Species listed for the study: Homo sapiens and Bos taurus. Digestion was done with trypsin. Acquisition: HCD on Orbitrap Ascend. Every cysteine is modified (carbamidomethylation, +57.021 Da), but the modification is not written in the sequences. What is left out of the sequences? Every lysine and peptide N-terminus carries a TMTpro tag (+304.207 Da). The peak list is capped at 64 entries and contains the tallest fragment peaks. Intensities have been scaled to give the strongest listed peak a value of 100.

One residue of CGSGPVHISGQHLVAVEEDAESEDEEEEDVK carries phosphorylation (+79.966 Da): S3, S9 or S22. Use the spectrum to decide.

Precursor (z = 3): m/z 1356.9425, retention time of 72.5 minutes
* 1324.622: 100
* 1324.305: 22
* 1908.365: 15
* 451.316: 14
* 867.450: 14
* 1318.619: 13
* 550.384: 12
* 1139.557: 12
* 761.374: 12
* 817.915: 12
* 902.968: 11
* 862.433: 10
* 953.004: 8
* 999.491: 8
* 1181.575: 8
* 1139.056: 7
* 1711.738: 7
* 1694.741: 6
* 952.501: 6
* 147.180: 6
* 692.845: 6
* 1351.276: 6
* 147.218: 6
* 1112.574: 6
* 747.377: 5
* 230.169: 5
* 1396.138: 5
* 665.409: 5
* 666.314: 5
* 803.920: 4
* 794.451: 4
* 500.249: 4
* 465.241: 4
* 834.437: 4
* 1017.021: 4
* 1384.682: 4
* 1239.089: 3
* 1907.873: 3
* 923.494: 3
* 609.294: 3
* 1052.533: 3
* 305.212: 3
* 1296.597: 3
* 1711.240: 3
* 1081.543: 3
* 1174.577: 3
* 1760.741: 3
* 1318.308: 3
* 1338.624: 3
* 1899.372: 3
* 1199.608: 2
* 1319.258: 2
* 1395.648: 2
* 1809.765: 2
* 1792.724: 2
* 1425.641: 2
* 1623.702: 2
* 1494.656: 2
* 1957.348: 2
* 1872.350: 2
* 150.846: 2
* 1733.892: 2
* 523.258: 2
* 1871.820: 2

Answer: S22 (CGSGPVHISGQHLVAVEEDAES(+79.97)EDEEEEDVK). Looking at b12 2+ at 761.374, b13 2+ at 817.915 and b14 2+ at 867.450, the match is with S22, not with S9. Modification at S22 explains b12 2+ at 761.374, b13 2+ at 817.915 and b14 2+ at 867.450; modification at S3 does not.

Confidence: 99%
Peaks accounted for: {"451.316": "y1", "550.384": "y2", "665.409": "y3", "794.451": "y4", "923.494": "y5", "1052.533": "y6", "1181.575": "y7", "1296.597": "y8", "1425.641": "y9", "1792.724": "y12", "465.241": "b1", "609.294": "b3", "666.314": "b4", "862.433": "b6", "999.491": "b7", "500.249": "b7 2+", "1112.574": "b8", "1199.608": "b9", "1384.682": "b11", "692.845": "b11 2+", "761.374": "b12 2+", "817.915": "b13 2+", "1733.892": "b14", "867.450": "b14 2+", "902.968": "b15 2+", "952.501": "b16 2+", "1017.021": "b17 2+", "1081.543": "b18 2+", "1139.056": "b19 2+", "1174.577": "b20 2+", "1239.089": "b21 2+", "1809.765": "b30 2+", "1494.656": "y10-H3PO4", "1623.702": "y11-H3PO4", "1694.741": "y12-H3PO4", "1395.648": "b24-H3PO4 2+", "1711.240": "b29-H3PO4 2+", "834.437": "a6", "1351.276": "prec-NH3 3+", "305.212": "tag ion", "953.004": "b16 2+ isotope", "1139.557": "b19 2+ isotope", "1396.138": "b24-H3PO4 2+ isotope", "1711.738": "b29-H3PO4 2+ isotope"}